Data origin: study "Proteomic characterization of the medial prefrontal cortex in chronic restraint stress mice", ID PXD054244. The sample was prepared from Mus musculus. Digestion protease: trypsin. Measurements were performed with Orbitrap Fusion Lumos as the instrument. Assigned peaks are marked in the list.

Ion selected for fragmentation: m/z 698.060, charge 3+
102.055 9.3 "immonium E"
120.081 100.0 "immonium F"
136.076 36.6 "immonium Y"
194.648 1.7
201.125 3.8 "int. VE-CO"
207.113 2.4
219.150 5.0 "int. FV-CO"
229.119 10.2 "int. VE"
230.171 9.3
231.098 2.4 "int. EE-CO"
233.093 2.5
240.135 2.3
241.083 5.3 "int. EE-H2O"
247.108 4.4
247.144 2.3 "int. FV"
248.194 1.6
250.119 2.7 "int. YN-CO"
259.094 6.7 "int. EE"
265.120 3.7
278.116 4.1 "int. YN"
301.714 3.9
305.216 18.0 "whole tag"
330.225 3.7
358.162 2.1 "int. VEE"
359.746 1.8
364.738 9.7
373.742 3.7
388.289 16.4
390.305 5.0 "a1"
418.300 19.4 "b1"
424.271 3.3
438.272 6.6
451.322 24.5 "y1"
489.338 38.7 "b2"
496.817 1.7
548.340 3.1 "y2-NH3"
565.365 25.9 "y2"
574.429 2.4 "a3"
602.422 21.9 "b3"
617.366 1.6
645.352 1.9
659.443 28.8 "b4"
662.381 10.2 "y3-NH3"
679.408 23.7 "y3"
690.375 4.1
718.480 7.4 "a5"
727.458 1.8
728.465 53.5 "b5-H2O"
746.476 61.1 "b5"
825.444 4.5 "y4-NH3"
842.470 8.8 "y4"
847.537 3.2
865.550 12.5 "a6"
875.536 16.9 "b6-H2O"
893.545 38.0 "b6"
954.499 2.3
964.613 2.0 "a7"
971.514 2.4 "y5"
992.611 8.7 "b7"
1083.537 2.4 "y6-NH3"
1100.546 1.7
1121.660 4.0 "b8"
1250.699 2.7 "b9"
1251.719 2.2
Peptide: (tmtpro)-LALGSFVEEYNNK(tmtpro)
Confidence: confident, 99%
Close rivals: n/a
Mods: a TMTpro tag on the N-terminus and a TMTpro tag on K13
Matched intensity: 87%
Backbone bonds with an ion: 12 of 12
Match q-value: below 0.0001
Source protein: DDB1- and CUL4-associated factor 7 (Dcaf7, P61963)
Residues: 34-46
Observed mass: 2091.158 Da
Residues whose order the peaks leave open: none